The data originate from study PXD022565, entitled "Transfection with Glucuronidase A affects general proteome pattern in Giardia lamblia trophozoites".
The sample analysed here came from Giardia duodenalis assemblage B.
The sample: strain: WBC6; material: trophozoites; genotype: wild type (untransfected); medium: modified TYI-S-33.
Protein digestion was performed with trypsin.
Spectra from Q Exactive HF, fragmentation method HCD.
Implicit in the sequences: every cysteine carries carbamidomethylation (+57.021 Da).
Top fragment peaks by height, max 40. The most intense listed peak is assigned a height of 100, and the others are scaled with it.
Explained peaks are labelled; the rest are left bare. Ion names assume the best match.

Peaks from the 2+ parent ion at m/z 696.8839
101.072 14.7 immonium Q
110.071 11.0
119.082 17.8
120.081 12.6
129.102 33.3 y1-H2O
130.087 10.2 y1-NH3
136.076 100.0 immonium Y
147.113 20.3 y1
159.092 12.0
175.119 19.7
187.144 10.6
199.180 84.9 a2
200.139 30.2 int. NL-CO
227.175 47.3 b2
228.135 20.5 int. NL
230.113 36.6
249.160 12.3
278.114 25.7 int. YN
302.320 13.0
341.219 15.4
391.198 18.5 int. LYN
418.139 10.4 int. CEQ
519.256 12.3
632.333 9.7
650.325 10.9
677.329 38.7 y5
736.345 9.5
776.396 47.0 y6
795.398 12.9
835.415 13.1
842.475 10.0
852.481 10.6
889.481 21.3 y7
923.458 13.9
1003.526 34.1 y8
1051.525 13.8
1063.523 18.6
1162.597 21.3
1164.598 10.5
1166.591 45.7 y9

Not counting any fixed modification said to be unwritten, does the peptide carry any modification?
No modification to report.

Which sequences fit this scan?
ILYNLVCEQIK, confident, 99%

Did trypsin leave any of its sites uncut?
None were missed.